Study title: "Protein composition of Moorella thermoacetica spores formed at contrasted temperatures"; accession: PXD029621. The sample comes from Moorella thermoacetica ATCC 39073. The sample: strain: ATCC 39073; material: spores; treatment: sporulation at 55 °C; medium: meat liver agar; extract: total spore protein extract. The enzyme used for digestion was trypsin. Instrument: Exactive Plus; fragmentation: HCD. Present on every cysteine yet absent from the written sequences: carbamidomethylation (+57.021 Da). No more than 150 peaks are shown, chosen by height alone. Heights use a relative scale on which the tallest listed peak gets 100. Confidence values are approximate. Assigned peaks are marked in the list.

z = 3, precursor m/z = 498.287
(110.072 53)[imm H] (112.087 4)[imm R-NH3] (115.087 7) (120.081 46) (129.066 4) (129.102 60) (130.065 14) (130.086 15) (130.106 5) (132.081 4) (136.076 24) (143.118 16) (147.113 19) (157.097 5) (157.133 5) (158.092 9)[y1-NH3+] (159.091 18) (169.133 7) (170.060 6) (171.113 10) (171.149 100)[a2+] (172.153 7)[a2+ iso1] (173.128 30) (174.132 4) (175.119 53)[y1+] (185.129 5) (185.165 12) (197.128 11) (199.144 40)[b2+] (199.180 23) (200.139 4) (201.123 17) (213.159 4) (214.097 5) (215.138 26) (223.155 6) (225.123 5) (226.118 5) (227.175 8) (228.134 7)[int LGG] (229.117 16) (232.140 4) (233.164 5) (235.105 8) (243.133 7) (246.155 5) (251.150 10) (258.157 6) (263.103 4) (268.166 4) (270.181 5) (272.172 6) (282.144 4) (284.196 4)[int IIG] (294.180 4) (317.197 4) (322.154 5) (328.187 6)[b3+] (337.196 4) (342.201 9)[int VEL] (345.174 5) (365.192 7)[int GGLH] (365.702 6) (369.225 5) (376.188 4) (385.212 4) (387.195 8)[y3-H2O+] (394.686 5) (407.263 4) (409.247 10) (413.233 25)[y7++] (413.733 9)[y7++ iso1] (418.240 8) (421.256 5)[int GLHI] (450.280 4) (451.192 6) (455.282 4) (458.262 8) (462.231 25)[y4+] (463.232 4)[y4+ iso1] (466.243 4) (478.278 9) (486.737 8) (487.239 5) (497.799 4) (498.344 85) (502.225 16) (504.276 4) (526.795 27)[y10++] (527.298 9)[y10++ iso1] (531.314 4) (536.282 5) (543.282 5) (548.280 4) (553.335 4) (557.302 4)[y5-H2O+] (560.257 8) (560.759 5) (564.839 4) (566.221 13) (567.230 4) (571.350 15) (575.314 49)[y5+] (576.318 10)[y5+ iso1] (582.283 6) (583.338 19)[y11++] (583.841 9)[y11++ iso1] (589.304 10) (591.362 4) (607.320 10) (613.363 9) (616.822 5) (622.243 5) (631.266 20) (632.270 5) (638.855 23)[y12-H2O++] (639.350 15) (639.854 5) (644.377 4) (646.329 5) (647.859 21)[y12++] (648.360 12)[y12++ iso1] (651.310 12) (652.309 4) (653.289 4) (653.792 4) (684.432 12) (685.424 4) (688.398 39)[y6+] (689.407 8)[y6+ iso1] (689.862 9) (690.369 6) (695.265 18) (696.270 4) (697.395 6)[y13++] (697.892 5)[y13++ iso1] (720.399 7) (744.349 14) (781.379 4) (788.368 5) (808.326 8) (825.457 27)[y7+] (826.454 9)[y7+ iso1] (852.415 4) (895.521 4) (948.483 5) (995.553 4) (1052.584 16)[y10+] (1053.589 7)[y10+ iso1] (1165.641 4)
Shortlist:
#1 VVELGGLHIIGTER (confidence 99%)
Formula: C66H113N19O20
Intensity explained: 39%
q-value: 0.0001
Order taken from the database: G5-L7, G11-E13